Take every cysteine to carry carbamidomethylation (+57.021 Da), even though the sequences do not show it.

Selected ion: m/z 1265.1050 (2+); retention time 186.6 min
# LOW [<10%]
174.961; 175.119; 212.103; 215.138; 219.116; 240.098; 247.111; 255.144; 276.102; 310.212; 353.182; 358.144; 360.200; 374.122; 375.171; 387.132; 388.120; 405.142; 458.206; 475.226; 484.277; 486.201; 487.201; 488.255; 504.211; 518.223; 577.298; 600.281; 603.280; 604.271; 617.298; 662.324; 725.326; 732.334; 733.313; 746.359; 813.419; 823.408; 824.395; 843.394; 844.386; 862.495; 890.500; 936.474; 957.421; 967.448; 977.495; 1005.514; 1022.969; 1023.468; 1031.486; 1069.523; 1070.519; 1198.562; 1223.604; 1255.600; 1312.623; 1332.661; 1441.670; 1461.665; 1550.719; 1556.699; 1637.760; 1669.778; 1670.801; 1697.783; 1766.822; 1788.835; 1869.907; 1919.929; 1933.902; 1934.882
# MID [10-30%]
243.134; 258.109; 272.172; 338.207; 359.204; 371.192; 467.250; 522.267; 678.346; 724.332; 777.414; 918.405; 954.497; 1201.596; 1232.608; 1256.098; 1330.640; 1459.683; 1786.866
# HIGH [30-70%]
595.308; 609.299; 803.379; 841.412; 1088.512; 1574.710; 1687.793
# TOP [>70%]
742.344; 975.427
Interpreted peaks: 175.119 = y1 +R; 272.172 = y2 +P; 359.204 = y3 +S; 522.267 = y4 +Y; 609.299 = y5 +S; 746.359 = y6 +H; 803.379 = y7 +G; 918.405 = y8 +D; 975.427 = y9 +G; 1088.512 = y10 +L; 1201.596 = y11 +L; 1330.640 = y12 +E; 1459.683 = y13 +E; 1574.710 = y14 +D; 1687.793 = y15 +I; 1786.866 = y16 +V; 484.277 = b4; 255.144 = y2-NH3; 957.421 = y9-H2O; 1312.623 = y12-H2O; 1441.670 = y13-H2O; 1556.699 = y14-H2O; 1669.778 = y15-H2O; 338.207 = b3-NH3; 467.250 = b4-NH3; 595.308 = b5-NH3; 215.138 = int(LE-CO); 240.098 = int(EQ-H2O); 243.134 = int(LE); 258.109 = int(EQ); 353.182 = int(LEQ-H2O); 371.192 = int(LEQ); 374.122 = int(DEE); 487.201 = int(IDEE)
Leading candidate: QLLEQMVIDEELLGDGHSYSPR, 90%
PTMs: none | Elemental formula: C109H173N29O38S | Calculated monoisotopic mass: 2528.2217 Da | Matched intensity: 60% | Bonds covered: 17 of 21 | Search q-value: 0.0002 | Order taken from the database: Q1-E4, Q5-M6

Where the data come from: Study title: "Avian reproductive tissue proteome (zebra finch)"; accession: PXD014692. In terms of species, the sample is from Taeniopygia guttata. Sample details: run type: fraction series; extract: RIPA buffer protein extract, SDS-PAGE in-gel tryptic digest. Protease for the digest: trypsin. MS instrument: Q Exactive | fragmentation: HCD.